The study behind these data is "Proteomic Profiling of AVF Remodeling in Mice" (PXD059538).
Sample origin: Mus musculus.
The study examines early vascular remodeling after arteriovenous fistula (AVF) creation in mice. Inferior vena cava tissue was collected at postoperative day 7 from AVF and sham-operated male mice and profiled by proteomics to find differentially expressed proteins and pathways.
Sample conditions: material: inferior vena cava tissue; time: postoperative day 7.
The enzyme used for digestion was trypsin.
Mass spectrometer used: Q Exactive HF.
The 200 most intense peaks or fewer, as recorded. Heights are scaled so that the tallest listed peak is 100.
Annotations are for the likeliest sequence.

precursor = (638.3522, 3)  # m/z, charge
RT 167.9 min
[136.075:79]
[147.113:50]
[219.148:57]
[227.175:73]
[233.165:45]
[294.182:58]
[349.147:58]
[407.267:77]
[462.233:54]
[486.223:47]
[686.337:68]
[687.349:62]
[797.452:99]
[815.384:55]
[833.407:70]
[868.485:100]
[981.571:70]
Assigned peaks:
imm Y 136.075
y1 147.113
internal-IL 227.175
y2 294.182
y3 407.267
internal-LANY 462.233
b4 486.223
b6 686.337
y6 797.452
b7-H2O 815.384
b7 833.407
y7 868.485
y8 981.571
Leading candidate: LEQDTVFVLANYILFK
Conf.: near certain, 99%
Share of listed intensity explained: 80%
Cleavages seen: 9 of 15
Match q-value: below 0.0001
Precursor neutral mass: 1912.035 Da